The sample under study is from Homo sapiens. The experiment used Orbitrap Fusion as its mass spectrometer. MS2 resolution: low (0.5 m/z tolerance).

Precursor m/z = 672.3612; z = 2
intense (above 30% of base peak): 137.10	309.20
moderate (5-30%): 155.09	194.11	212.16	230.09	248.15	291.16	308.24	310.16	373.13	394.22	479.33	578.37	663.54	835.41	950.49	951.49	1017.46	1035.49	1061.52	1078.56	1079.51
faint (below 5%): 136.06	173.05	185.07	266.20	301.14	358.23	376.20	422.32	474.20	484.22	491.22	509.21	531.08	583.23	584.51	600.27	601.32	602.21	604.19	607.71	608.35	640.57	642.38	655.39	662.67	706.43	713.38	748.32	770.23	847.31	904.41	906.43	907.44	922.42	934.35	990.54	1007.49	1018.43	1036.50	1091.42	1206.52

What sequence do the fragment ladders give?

The precursor has m/z 672.3612 and charge 2+, which gives a neutral mass of 1342.708 Da.

Stepping through the y ions from the C-terminus, beginning from water plus a proton (19.018):
y ion 155.09: +136.07 = a stretch that the mass alone does not identify
y ion 212.16: +57.07 = G
y ion 309.20: +97.04 = P
y ion 422.32: +113.12 = L/I
y ion 479.33: +57.01 = G
y ion 578.37: +99.04 = V
y ion 706.43: +128.06 = K/Q
y ion 835.41: +128.98 = E
y ion 950.49: +115.08 = D
y ion 1078.56: +128.07 = K/Q
Subtracting the last y ion from MH+: 265.16 = a gap consistent with H + K/Q

b ladder as read from the N-terminus, with a proton (1.007) as the base:
b2 266.20: +265.19 = a gap consistent with H + K/Q
b3 394.22: +128.02 = K/Q
b4 509.21: +114.99 = D
b ion 922.42: +413.21 = a stretch that the mass alone does not identify
b ion 1035.49: +113.07 = L/I
Beyond the last b ion, up to the whole peptide (MH+, less water): 290.21 = a stretch that the mass alone does not identify

So far the sequence reads [265.19 Da](K/Q)DE(K/Q)VGLPG[136.07 Da], with masses in place of the unread parts. Mass does not tell L from I, so L stands for either.

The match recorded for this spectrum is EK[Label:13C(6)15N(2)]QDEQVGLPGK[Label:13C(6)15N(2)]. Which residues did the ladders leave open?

EK[Label:13C(6)15N(2)] weighs 265.152, for the gap of 265.19.
K[Label:13C(6)15N(2)] weighs 136.109, for the gap of 136.07.
Peptide mass: 1342.706 Da (calculated).

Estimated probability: 99%
Fragment annotation:
| m/z | ion |
|---|---|
| 155.09 | y1 |
| 212.16 | y2 |
| 309.20 | y3 |
| 422.32 | y4 |
| 479.33 | y5 |
| 578.37 | y6 |
| 706.43 | y7 |
| 835.41 | y8 |
| 950.49 | y9 |
| 1078.56 | y10 |
| 266.20 | b2 |
| 394.22 | b3 |
| 509.21 | b4 |
| 922.42 | b8 |
| 1035.49 | b9 |
| 137.10 | y1-H2O |
| 194.11 | y2-H2O |
| 291.16 | y3-H2O |
| 1061.52 | y10-NH3 |
| 248.15 | b2-H2O |
| 376.20 | b3-H2O |
| 491.22 | b4-H2O |
| 748.32 | b6-H2O |
| 847.31 | b7-H2O |
| 904.41 | b8-H2O |
| 1017.46 | b9-H2O |
| 1007.49 | a9 |
| 663.54 | p-H2O++ |
| 951.49 | y9 M+1 |
| 1036.50 | b9 M+1 |
| 1079.51 | y10 M+1 |